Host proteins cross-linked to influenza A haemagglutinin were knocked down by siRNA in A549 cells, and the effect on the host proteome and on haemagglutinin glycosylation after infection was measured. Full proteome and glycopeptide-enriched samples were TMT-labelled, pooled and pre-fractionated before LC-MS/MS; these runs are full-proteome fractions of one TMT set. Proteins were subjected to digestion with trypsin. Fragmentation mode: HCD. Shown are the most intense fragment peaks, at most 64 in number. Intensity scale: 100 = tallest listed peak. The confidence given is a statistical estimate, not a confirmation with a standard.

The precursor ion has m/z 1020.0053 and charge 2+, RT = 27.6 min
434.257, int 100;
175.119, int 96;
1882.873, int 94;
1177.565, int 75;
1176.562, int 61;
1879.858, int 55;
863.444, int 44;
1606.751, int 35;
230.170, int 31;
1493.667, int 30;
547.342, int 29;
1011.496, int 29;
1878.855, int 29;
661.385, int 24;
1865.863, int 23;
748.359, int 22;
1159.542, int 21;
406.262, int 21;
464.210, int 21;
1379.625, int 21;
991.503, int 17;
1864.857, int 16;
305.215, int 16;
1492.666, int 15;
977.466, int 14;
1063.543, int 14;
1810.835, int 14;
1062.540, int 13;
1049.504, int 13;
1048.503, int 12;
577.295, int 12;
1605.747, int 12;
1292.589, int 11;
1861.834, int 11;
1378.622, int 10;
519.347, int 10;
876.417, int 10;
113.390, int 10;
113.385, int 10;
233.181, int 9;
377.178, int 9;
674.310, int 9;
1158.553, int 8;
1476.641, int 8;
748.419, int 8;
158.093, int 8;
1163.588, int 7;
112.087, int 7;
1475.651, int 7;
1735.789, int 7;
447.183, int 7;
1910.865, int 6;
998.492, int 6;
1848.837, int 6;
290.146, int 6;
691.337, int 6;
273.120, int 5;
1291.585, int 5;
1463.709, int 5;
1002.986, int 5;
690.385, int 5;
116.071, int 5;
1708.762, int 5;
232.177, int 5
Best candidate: (+304.21)-EINSDQATQGNISSDR
P(correct): 0.99
Alternative assignments: none
Modified residues: a TMTpro tag on the N-terminus
Error: +3.6 ppm
From protein: Sister chromatid cohesion protein PDS5 homolog A (PDS5A, Q29RF7)
Location: 1220-1235
Neutral mass: 2037.996 Da
Order taken from the database: none
Identified fragments:
434.257, int 100 b1;
175.119, int 96 y1;
1882.873, int 94 ?;
1177.565, int 75 y11 13C;
1176.562, int 61 y11;
1879.858, int 55 ?;
863.444, int 44 b5;
1606.751, int 35 ?;
230.170, int 31 ?;
1493.667, int 30 ?;
547.342, int 29 b2;
1011.496, int 29 precursor-17^2;
1878.855, int 29 ?;
661.385, int 24 b3;
1865.863, int 23 ?;
748.359, int 22 y7;
1159.542, int 21 y11-17;
406.262, int 21 a1;
464.210, int 21 y4;
1379.625, int 21 ?;
991.503, int 17 b6;
1864.857, int 16 ?;
305.215, int 16 tag ion;
1492.666, int 15 y14;
977.466, int 14 y9;
1063.543, int 14 b7 13C;
1810.835, int 14 ?;
1062.540, int 13 b7;
1049.504, int 13 y10 13C;
1048.503, int 12 y10;
577.295, int 12 y5;
1605.747, int 12 y15;
1292.589, int 11 ?;
1861.834, int 11 ?;
1378.622, int 10 y13;
519.347, int 10 a2;
876.417, int 10 y8;
113.390, int 10 ?;
113.385, int 10 ?;
233.181, int 9 ?;
377.178, int 9 y3;
674.310, int 9 y6-17;
1158.553, int 8 y11-18;
1476.641, int 8 ?;
748.419, int 8 b4;
158.093, int 8 y1-17;
1163.588, int 7 b8;
112.087, int 7 R-17 immonium;
1475.651, int 7 ?;
1735.789, int 7 ?;
447.183, int 7 y4-17;
1910.865, int 6 ?;
998.492, int 6 ?;
1848.837, int 6 ?;
290.146, int 6 y2;
691.337, int 6 y6;
273.120, int 5 y2-17;
1291.585, int 5 y12;
1463.709, int 5 ?;
1002.986, int 5 ?;
690.385, int 5 ?;
116.071, int 5 ?;
1708.762, int 5 ?;
232.177, int 5 ?